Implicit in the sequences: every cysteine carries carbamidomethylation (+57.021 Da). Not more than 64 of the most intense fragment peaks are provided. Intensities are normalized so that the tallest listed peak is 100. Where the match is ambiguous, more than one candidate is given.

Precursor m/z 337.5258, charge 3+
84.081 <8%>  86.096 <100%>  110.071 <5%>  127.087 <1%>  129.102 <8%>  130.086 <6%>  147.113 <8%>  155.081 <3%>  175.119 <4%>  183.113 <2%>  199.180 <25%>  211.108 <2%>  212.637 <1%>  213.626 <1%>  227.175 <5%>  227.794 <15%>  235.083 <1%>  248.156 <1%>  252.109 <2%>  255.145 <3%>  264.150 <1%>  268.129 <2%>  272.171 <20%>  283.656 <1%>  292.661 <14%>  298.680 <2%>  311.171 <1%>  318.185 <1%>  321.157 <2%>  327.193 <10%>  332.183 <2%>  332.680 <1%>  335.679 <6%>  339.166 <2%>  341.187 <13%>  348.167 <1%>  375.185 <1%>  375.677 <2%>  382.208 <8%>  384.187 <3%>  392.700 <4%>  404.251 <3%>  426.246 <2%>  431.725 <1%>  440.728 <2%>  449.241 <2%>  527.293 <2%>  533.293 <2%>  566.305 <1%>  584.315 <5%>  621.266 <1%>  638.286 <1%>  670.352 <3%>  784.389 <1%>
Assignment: ILNHESGLK (99%)
Mods: none; Chemical formula: C44H75N13O14; Calculated mass: 1009.5556 Da; Precursor mass error: -0.1 ppm; Source protein: Acetate kinase (ackA, Q9ZKU5); Location: 268-276; Organism: Helicobacter pylori; Stretches of unproven order: S6-L8
Marked peaks:
* 147.113 = y1
* 404.251 = y4
* 533.293 = y5
* 670.352 = y6
* 335.679 = y6 2+
* 784.389 = y7
* 392.700 = y7 2+
* 449.241 = y8 2+
* 227.175 = b2
* 129.102 = y1-H2O
* 130.086 = y1-NH3
* 384.187 = y7-NH3 2+
* 440.728 = y8-NH3 2+
* 339.166 = b6-NH3 2+
* 199.180 = a2
* 252.109 = int NH
* 84.081 = imm. K-NH3
* 86.096 = imm. L/I
* 110.071 = imm. H

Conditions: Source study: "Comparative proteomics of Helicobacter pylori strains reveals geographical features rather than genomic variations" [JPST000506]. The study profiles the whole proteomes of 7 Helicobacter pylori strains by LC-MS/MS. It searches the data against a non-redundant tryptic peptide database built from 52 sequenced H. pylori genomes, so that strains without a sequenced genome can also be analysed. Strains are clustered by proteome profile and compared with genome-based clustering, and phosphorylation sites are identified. Experimental condition: organism: Helicobacter pylori. Digestion: trypsin.